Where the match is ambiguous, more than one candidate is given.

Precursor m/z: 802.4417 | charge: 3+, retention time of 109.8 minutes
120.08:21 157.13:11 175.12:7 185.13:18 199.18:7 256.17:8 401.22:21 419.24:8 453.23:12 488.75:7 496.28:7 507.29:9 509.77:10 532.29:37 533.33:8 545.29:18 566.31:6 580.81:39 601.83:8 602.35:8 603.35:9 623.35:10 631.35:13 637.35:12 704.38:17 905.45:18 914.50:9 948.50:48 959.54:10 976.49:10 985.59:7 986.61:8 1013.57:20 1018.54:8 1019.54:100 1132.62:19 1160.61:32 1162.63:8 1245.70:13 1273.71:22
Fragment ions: y9 = 1019.54, y8 = 948.50, b11++ = 580.81, b11 = 1160.61, b12 = 1273.71, Imm-F = 120.08, y7++ = 401.22, b10 = 1013.57, y10 = 1132.62, b2 = 185.13, y6 = 704.38, y11 = 1245.70, b12++ = 637.35, a2 = 157.13, y11++ = 623.35, b9 = 914.50, b10++ = 507.29, b6 = 603.35, y3 = 419.24, y18-NH3++ = 1018.54, b3 = 256.17, y1 = 175.12, int. PGDIL = 496.28, a10 = 985.59
Match: LAAPIHPDVVM[+15.9949]LIAFPGDILMR
Confidence: secure
PTMs: oxidation on M11
Formula: C111H181N27O28S2
Calculated mass: 2404.3011 Da
Error: +0.9 ppm
Matched intensity: 72%
Stretches of unproven order: L1-A2, P4-H6, P7-V9, G17-I19, L20-M21

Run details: Source organism: Rattus norvegicus. The digestion used trypsin. The instrument in this experiment was Orbitrap Exploris 480; ions were fragmented by HCD.